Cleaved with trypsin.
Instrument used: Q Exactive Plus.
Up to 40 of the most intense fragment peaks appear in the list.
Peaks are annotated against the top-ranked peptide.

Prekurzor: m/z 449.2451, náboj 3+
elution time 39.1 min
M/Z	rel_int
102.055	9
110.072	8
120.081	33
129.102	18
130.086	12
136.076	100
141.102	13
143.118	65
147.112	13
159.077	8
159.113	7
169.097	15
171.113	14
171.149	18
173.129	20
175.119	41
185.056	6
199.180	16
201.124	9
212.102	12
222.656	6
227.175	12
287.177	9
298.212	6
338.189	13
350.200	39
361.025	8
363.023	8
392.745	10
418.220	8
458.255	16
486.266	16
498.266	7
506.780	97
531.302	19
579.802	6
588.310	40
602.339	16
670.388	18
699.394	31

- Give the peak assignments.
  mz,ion
102.055,E immonium
136.076,Y immonium
143.118,a2
171.113,b2
175.119,y1
212.102,int PN
222.656,y3++
287.177,y4++
338.189,y8+++
458.255,y7++
498.266,y8-NH3++
506.780,y8++
579.802,y9-NH3++
588.310,y9++

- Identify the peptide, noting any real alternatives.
    GIYPNLDELRR (99%)